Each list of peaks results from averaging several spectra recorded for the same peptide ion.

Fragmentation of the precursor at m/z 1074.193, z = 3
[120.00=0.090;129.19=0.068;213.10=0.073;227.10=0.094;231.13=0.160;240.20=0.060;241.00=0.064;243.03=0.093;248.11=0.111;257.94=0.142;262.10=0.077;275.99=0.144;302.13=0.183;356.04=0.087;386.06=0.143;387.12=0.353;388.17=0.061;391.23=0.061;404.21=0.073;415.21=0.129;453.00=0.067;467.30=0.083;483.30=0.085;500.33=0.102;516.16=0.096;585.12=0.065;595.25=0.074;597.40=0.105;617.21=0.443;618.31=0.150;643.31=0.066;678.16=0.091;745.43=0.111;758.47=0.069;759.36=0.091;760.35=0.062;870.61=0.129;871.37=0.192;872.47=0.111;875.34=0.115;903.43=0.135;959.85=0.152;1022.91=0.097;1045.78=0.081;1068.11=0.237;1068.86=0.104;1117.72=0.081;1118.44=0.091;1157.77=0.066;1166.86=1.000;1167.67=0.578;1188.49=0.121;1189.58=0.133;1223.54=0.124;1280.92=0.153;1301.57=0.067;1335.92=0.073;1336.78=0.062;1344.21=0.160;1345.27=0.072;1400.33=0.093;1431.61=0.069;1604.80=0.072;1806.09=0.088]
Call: QFQEQNLPGFLLSLSSELAN(deam)EEKPEESR [0.95]
Mods: deamidation on N20; Calculated monoisotopic mass: 3219.5572 Da; Backbone bonds with an ion: 12 of 27
Fragment annotation: {"imm. F": 120.00, "a2": 248.11, "y2": 262.10, "b3-NH3": 387.12, "b3-NH3 isotope": 388.17, "y3": 391.23, "b3": 404.21, "b4-NH3": 516.16, "y5": 617.21, "y5 isotope": 618.31, "b5-H2O": 643.31, "y18 3+": 678.16, "y6": 745.43, "b6-NH3": 758.47, "b7-NH3": 871.37, "b7-NH3 isotope": 872.47, "y16 2+": 903.43, "y17 2+ or b17 2+": 959.85, "precursor-H2O 3+": 1068.11, "y9": 1118.44, "y21 2+": 1166.86, "y10 or b10": 1189.58, "y22 2+": 1223.54, "y23 2+": 1280.92, "y24-H2O 2+": 1335.92, "y25-H2O 2+": 1400.33, "y12": 1431.61}

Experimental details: Source organism: Zea mays. The technique used to fragment the peptides was HCD. Fragment masses are of low resolution, good to about 0.5 m/z.